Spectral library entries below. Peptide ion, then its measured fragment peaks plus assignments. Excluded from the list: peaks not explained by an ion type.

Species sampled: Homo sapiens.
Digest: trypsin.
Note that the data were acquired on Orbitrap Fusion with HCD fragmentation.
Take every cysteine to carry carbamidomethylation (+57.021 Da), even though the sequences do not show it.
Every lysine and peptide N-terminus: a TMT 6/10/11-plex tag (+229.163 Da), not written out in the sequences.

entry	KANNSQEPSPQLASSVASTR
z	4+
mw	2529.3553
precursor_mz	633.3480
m/z | int | label
:--- | :--- | :---
707.889 | 100 | b9(2+)
615.846 | 90 | b7(2+)
707.370 | 52 | y7
778.406 | 46 | y8
820.446 | 33 | b11(2+)
891.491 | 32 | y9
226.119 | 30 | internal PQ
698.884 | 23 | b9-H2O(2+)
551.326 | 18 | b6(2+)
620.336 | 18 | y6
664.372 | 18 | b8(2+)
434.235 | 16 | y4
1230.682 | 11 | b7
533.306 | 11 | y5
1019.548 | 9 | y10
230.170 | 7 | tag ion
558.805 | 6 | y11(2+)
339.202 | 6 | internal PQL
1116.601 | 6 | y11
607.334 | 5 | b7-NH3(2+)
443.779 | 5 | b4(2+)
550.293 | 5 | y11-NH3(2+)
487.296 | 5 | b5(2+)
175.118 | 5 | y1
1002.529 | 5 | y10-NH3
363.199 | 5 | y3
760.398 | 5 | y8-H2O
198.123 | 5 | internal PQ-CO
873.486 | 4 | y9-H2O
157.096 | 4 | internal PS-CO
811.935 | 4 | b11-NH3(2+)
876.987 | 4 | b12(2+)
1101.645 | 4 | b6
410.201 | 3 | internal PSPQ
811.440 | 3 | b11-H2O(2+)
346.172 | 2 | y3-NH3
185.091 | 2 | internal PS
523.288 | 2 | internal PSPQL
689.358 | 2 | y7-H2O
$$$$
Reliability: confident

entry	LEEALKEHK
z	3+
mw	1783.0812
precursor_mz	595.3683
m/z | int | label
:--- | :--- | :---
230.170 | 100 | tag ion
376.276 | 52 | y1
636.386 | 46 | b7(2+)
513.335 | 41 | y2
721.426 | 36 | y8(2+)
592.383 | 32 | y6(2+)
704.916 | 29 | b8(2+)
656.903 | 28 | y7(2+)
571.863 | 24 | b6(2+)
343.255 | 22 | b1
601.339 | 22 | b3
642.378 | 21 | y3
589.366 | 20 | parent-H2O(3+)
472.299 | 17 | b2
672.379 | 16 | b4
110.071 | 15 | immonium H
556.865 | 14 | y5(2+)
500.322 | 14 | y4(2+)
315.259 | 12 | a1
785.463 | 12 | b5
999.628 | 4 | y4
444.302 | 4 | a2
624.367 | 4 | y3-H2O
$$$$
Reliability: confident

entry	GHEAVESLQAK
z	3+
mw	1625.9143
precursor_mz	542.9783
m/z | int | label
:--- | :--- | :---
312.669 | 100 | b4(2+)
447.313 | 74 | y2
575.372 | 62 | y3
230.170 | 60 | tag ion
376.276 | 59 | y1
461.236 | 54 | b7-H2O(2+)
624.331 | 38 | b4
470.239 | 32 | b7(2+)
277.150 | 30 | b3(2+)
362.202 | 29 | b5(2+)
558.345 | 27 | y3-NH3
426.723 | 24 | b6(2+)
723.398 | 23 | b5
775.493 | 17 | y5
110.071 | 16 | immonium H
553.292 | 16 | b3
904.534 | 16 | y6
939.473 | 15 | b7
852.441 | 15 | b6
424.250 | 11 | b2
688.454 | 10 | y4
921.461 | 8 | b7-H2O
557.358 | 7 | y3-H2O
$$$$
Reliability: confident

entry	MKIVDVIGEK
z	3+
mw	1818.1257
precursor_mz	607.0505
m/z | int | label
:--- | :--- | :---
523.328 | 100 | b5(2+)
562.340 | 43 | y3
572.862 | 34 | b6(2+)
230.170 | 34 | tag ion
376.275 | 32 | y1
774.494 | 32 | y5
675.424 | 24 | y4
889.521 | 19 | y6
629.404 | 17 | b7(2+)
465.814 | 16 | b4(2+)
416.280 | 13 | b3(2+)
1045.648 | 9 | b5
988.590 | 9 | y7
505.319 | 8 | y2
359.737 | 7 | b2(2+)
1144.717 | 6 | b6
722.431 | 6 | b9(2+)
601.379 | 5 | parent-NH3(3+)
1101.675 | 5 | y8
361.210 | 3 | b1
730.476 | 3 | y9(2+) iso1
601.047 | 3 | parent-H2O(3+)
102.054 | 3 | immonium E
1258.823 | 2 | b7 iso1
1257.810 | 2 | b7
729.968 | 2 | y9(2+)
$$$$
Reliability: confident

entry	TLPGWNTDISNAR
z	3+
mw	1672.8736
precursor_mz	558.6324
m/z | int | label
:--- | :--- | :---
598.376 | 100 | b4
444.302 | 76 | b2
159.092 | 65 | immonium W
560.315 | 53 | y5
447.230 | 49 | y4
675.342 | 47 | y6
776.390 | 33 | y7
784.456 | 28 | b5
756.461 | 27 | a5
890.434 | 23 | y8
230.170 | 22 | tag ion
873.411 | 21 | y8-NH3
331.217 | 18 | b1
570.382 | 16 | a4
872.424 | 14 | y8-H2O
175.119 | 12 | y1
898.500 | 11 | b6
360.198 | 8 | y3
416.306 | 8 | a2
341.160 | 6 | internal PGW
216.098 | 5 | internal NT
1114.574 | 4 | b8
436.713 | 4 | y8-H2O(2+)
437.208 | 4 | y8-NH3(2+)
158.092 | 4 | y1-NH3
1116.511 | 4 | y10-NH3
301.129 | 3 | internal WN
246.156 | 3 | y2
426.292 | 3 | b2-H2O
455.203 | 3 | internal PGWN
$$$$
Reliability: confident